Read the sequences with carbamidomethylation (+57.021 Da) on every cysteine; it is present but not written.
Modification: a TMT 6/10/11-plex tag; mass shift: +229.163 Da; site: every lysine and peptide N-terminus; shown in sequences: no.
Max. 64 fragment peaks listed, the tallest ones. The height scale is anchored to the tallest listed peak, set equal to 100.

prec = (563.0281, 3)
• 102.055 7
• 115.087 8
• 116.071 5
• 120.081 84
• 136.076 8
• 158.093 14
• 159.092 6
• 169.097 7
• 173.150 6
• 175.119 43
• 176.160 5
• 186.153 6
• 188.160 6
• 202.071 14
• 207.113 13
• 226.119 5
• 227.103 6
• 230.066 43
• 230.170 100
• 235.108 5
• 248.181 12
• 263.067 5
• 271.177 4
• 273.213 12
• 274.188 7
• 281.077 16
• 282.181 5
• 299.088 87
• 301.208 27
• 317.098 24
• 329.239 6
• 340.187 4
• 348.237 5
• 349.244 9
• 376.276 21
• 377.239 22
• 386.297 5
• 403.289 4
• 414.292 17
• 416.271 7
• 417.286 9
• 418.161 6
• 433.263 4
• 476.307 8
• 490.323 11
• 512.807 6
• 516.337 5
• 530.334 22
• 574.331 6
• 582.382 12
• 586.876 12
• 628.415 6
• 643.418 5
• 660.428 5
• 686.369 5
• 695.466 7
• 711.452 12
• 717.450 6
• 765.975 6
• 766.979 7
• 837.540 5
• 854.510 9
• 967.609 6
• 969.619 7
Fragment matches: 175.119 y1; 274.188 y2; 628.415 y5; 854.510 y7; 377.239 b1; 476.307 b2; 417.286 b3^2; 530.334 b5^2; 586.876 b6^2; 643.418 b7^2; 158.093 y1-17; 349.244 a1; 340.187 PEL internal; 102.055 imm(E); 120.081 imm(F); 230.170 tag ion
Interpretation: FVKPELLQVR
ID confidence: secure
PTMs: only the fixed ones; Formula: C74[13C]8H137N17[15N]2O18; Monoisotopic mass: 1686.0598 Da; Intensity explained: 41%; Bond coverage: 8 of 9; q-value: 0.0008; Species: Emiliania huxleyi; Measured neutral mass: 1686.062 Da; Order taken from the database: P4-E5

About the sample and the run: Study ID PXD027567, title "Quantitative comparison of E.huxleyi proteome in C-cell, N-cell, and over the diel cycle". Organism of origin: Emiliania huxleyi. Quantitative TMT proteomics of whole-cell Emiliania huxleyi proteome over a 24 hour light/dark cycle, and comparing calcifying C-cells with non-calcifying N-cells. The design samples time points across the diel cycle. The proteins were cleaved with trypsin. Note that the data were acquired on Q Exactive HF with HCD fragmentation.